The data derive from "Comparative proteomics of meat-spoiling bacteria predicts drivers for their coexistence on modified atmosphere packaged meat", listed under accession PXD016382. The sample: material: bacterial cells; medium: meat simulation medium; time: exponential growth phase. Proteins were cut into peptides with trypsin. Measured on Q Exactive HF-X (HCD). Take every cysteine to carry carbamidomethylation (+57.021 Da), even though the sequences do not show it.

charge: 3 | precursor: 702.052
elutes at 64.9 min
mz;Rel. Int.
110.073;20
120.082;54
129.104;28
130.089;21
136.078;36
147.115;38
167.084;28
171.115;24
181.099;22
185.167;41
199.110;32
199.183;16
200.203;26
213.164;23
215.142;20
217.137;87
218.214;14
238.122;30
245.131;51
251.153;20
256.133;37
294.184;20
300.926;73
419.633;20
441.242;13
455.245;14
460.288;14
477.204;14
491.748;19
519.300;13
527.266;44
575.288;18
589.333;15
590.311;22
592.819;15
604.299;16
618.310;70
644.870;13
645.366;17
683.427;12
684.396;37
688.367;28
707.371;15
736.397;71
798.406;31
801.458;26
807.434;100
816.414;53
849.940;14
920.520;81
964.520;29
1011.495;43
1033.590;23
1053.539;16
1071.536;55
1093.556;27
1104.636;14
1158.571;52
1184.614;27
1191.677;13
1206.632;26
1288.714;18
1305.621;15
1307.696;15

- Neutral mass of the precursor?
  Take the m/z, subtract 1.00728, multiply what remains by 3, and you get 2103.134 Da.

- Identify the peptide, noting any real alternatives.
  1) HIGFYPTPSAIIAFEEALK (high)

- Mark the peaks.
  m/z 807.434: y7
m/z 920.520: y8
m/z 736.397: y6
m/z 618.310: b5
m/z 1071.536: b10
m/z 120.082: imm(F)
m/z 816.414: b7
m/z 527.266: b10-H2O²⁺
m/z 147.115: y1
m/z 256.133: int PSA
m/z 136.078: imm(Y)
m/z 199.110: int PT
m/z 798.406: b7-H2O
m/z 238.122: int PSA-H2O
m/z 129.104: y1-H2O
m/z 1184.614: b11
m/z 171.115: int IG
m/z 181.099: int PT-H2O
m/z 590.311: a5
m/z 130.089: y1-NH3
m/z 110.073: imm(H)
m/z 251.153: b2
m/z 491.748: b9-H2O²⁺
m/z 645.366: y12²⁺ 13C
m/z 1053.539: b10-H2O
m/z 589.333: y5
m/z 592.819: b11²⁺
m/z 1104.636: y10
m/z 477.204: int AFEE
m/z 455.245: b4
m/z 644.870: y12²⁺
m/z 1191.677: y11

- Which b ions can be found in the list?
  b2, b4, b5, b7, b10 and b11.

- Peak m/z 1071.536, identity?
  m/z 1071.536: b10, the first 10 residues (HIGFYPTPSA), charge 1+.

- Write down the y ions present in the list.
  y1, y5, y6, y7, y8, y10, y11 and y12.